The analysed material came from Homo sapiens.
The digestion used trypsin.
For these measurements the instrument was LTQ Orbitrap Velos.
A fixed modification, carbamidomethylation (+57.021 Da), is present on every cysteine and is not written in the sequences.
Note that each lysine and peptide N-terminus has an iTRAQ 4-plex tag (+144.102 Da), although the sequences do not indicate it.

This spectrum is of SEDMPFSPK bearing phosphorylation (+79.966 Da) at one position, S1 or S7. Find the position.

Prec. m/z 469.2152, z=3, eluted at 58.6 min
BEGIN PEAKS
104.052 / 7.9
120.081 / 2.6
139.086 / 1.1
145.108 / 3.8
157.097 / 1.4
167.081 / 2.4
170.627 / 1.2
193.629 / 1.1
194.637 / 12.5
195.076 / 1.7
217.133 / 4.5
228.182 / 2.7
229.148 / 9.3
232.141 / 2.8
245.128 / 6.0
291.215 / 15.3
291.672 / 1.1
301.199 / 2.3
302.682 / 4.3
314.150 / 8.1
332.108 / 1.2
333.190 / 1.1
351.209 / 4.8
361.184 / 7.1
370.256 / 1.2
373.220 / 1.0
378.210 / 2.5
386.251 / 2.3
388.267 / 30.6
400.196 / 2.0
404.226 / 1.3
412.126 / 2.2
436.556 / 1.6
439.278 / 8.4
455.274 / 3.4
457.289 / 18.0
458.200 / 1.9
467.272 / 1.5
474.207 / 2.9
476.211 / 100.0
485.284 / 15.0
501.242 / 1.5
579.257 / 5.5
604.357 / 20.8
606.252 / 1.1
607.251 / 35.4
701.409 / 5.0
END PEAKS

The observation of b2 at 361.184, b3 at 476.211 and b4 at 607.251 is consistent with S7 and inconsistent with S1. Modified at S7: SEDMPFS[+79.9663]PK.

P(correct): 99%
What each peak is: 476.21 [b3] | 607.25 [b4] | 388.27 [y2] | 604.36 [y4-H3PO4] | 457.29 [y3-H3PO4] | 291.22 [y1] | 194.64 [y2²⁺] | 229.15 [y3-H3PO4²⁺] | 104.05 [immonium M] | 361.18 [b2] | 245.13 [internal PF] | 579.26 [a4] | 701.41 [y5-H3PO4] | 351.21 [y5-H3PO4²⁺] | 217.13 [internal PF-CO] | 302.68 [y4-H3PO4²⁺] | 145.11 [intact tag] | 232.14 [b1] | 120.08 [immonium F] | 412.13 [internal PFS[+79.9663]] | 400.20 [y5²⁺] | 458.20 [b3-H2O] | 436.56 [p-H3PO4³⁺] | 370.26 [y2-H2O] | 333.19 [a2]